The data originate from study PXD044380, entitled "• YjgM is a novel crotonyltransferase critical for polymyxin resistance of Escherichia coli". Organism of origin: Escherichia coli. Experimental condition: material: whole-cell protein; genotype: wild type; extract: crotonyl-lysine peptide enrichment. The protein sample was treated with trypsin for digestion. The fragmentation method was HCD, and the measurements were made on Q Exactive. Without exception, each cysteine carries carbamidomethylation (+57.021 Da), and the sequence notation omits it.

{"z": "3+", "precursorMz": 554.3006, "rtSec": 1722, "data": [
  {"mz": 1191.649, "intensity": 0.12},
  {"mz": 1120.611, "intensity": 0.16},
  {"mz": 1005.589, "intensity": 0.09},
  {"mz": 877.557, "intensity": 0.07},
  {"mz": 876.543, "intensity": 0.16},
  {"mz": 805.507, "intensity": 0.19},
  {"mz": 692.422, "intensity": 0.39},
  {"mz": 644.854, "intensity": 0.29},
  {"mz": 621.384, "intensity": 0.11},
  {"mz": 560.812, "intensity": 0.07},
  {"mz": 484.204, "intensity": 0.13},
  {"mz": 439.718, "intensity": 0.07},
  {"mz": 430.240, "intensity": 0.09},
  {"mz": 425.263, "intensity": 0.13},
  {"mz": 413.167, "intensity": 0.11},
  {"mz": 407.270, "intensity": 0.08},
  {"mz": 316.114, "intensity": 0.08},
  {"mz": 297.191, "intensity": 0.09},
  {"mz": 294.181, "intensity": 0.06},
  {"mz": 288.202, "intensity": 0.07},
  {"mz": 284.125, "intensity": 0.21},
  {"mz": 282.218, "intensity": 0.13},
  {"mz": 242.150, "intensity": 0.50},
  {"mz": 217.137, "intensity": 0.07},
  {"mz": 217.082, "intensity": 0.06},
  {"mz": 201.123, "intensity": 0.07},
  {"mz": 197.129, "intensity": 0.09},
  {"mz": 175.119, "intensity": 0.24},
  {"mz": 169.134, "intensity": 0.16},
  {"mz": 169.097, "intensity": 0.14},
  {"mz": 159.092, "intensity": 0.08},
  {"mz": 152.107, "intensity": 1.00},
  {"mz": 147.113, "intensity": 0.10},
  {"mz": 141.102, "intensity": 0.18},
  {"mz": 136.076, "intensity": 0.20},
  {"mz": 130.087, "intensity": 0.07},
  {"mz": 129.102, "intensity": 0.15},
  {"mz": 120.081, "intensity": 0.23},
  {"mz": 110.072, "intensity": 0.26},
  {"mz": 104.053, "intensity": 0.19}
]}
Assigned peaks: 175.119 [y1], 288.202 [y2], 425.263 [y3], 621.384 [y4], 692.422 [y5], 805.507 [y6], 876.543 [y7], 1005.589 [y8], 1120.611 [y9], 560.812 [y9++], 1191.649 [y10], 644.854 [y11++], 242.150 [b3], 141.102 [int PA-CO], 169.097 [int PA], 284.125 [int PAD], 316.114 [int ADE], 413.167 [int PADE], 484.204 [int PADEA], 104.053 [M immonium], 110.072 [H immonium]
Peptide call: AGLMPADEAIAK[+68.0262]HLR
Certainty: 99%
Other possibilities: none found
Modifications: crotonylation on K12 | Theoretical neutral mass: 1659.8767 Da | Precursor error: +2.0 ppm | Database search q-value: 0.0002 | Protein match: GTPase Der (der, P0A6P6) | Protein's organism: Escherichia coli | Residues the ladder does not order: A1-L3